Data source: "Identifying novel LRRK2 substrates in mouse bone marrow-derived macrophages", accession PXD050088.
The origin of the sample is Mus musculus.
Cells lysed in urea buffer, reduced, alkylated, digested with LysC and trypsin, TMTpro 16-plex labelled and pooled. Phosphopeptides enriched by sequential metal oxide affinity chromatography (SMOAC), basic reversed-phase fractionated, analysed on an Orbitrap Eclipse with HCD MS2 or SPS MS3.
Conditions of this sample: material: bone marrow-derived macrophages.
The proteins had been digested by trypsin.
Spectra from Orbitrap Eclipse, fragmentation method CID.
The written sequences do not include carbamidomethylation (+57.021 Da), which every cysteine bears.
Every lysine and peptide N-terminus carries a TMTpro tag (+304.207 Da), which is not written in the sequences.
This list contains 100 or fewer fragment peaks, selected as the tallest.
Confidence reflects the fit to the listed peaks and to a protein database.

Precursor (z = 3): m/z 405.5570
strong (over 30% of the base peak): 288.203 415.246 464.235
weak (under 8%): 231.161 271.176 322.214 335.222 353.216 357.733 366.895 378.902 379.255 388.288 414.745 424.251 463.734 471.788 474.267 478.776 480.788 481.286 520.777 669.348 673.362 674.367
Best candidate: RLS[Phospho]ADLR - 0.99
PTMs: phosphorylation on S3
Chemical formula: C42[13C]7H89N14[15N]2O17P
Calculated mass: 1213.6505 Da
Precursor mass error: -1.1 ppm
Backbone bonds with an ion: 4 of 6
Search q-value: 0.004
Precursor neutral mass: 1213.649 Da
Order not fixed by the main ion series: L2-S3, A4-D5
Labelled peaks: 231.16: b1^2, 271.18: y2-NH3, 288.20: y2, 322.21: b3-H3PO4^2, 357.73: b4-H3PO4^2, 415.25: b5-H3PO4^2, 464.24: b5^2, 471.79: b6-H3PO4^2, 474.27: y4, 520.78: b6^2